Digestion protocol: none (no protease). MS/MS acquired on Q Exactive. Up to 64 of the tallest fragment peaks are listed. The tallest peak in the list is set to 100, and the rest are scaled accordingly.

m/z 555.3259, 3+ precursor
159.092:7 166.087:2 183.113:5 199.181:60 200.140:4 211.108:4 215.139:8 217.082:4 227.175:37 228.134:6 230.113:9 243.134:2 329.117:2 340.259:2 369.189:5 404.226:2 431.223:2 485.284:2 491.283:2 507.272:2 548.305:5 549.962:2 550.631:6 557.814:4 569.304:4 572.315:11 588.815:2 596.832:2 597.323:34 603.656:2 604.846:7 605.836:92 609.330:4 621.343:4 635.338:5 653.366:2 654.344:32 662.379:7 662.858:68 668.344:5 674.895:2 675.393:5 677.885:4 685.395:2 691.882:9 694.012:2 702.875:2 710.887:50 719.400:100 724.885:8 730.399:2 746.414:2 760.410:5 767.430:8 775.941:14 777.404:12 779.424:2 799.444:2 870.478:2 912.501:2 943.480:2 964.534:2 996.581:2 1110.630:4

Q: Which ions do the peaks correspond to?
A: 230.113 [y2], 485.284 [y4], 572.315 [y5], 685.395 [y6], 799.444 [y7], 870.478 [y8], 605.836 [y11^2], 662.858 [y12^2], 719.400 [y13^2], 775.941 [y14^2], 227.175 [b2], 340.259 [b3], 369.189 [y3-NH3], 548.305 [y10-H2O^2], 596.832 [y11-H2O^2], 597.323 [y11-NH3^2], 654.344 [y12-NH3^2], 710.887 [y13-NH3^2], 767.430 [y14-NH3^2], 199.181 [a2], 200.140 [LN-CO internal], 228.134 [LN internal]

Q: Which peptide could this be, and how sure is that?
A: {"LLLNPSRANLSVRPN": 0.99}

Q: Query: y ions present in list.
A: y2, y4, y5, y6, y7, y8, y11, y12, y13 and y14.